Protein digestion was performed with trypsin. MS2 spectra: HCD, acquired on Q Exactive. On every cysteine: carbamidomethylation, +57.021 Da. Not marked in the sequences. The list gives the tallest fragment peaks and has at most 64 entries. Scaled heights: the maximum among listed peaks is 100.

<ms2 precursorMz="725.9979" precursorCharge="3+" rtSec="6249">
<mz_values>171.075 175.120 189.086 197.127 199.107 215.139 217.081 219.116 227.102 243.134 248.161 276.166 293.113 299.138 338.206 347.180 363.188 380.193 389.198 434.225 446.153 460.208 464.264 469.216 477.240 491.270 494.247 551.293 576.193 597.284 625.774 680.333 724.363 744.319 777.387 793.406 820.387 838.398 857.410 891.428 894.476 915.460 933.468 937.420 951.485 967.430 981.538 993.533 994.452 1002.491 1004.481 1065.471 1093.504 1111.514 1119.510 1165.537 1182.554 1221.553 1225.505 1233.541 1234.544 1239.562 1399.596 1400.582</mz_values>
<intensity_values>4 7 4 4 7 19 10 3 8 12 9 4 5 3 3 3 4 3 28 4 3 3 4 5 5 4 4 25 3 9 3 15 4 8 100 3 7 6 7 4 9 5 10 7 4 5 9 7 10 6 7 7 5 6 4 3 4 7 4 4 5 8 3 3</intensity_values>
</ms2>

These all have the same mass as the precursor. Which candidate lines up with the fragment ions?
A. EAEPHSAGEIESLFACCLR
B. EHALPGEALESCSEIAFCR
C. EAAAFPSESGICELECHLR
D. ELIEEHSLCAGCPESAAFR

Selected: D, ELIEEHSLCAGCPESAAFR.

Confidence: 99%
What each peak is: [(175.120, "y1"), (189.086, "internal ES-CO"), (199.107, "internal PE-CO"), (215.139, "a2"), (217.081, "internal ES"), (227.102, "internal PE"), (243.134, "b2"), (338.206, "b3-H2O"), (380.193, "y7-H2O++"), (389.198, "y7++"), (460.208, "y8-H2O++"), (464.264, "y4"), (469.216, "y8++"), (551.293, "y5"), (680.333, "y6"), (777.387, "y7"), (820.387, "b7-H2O"), (838.398, "b7"), (933.468, "b8-H2O"), (937.420, "y8"), (951.485, "b8"), (967.430, "y17++"), (994.452, "y9"), (1065.471, "y10"), (1093.504, "b9-H2O"), (1111.514, "b9"), (1182.554, "b10"), (1221.553, "b11-H2O"), (1225.505, "y11"), (1239.562, "b11"), (1399.596, "b12")]